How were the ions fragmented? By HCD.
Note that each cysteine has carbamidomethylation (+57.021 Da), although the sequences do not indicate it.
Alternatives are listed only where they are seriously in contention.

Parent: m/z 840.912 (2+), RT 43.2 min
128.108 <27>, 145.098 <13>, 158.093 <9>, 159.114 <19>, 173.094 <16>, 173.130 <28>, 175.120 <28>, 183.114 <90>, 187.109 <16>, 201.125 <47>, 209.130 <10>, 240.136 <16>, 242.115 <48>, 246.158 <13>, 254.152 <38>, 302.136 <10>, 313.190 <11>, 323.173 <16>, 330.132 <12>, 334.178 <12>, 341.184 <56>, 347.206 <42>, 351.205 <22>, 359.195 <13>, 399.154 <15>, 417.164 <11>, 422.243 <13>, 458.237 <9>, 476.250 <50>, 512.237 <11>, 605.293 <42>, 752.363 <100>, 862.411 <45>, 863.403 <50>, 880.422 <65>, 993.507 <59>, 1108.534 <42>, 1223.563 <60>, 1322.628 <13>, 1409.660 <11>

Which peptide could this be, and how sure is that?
{"VTASVDDIQFEETAR": 0.99}

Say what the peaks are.
145.10 internal-TA-CO; 158.09 y1-NH3; 159.11 internal-SV-CO; 173.09 internal-TA; 173.13 a2; 175.12 y1; 183.11 b2-H2O; 187.11 internal-SV; 201.13 b2; 246.16 y2; 254.15 b3-H2O; 302.14 internal-SVD; 330.13 internal-VDD; 341.18 b4-H2O; 347.21 y3; 359.20 b4; 417.16 internal-SVDD; 458.24 y4-H2O; 476.25 y4; 605.29 y5; 752.36 y6; 862.41 y7-H2O; 863.40 y7-NH3; 880.42 y7; 993.51 y8; 1108.53 y9; 1223.56 y10; 1322.63 y11; 1409.66 y12

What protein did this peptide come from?
Acetyl-coenzyme A thioesterase (ACOT12, Q8WYK0), residues 52 to 66.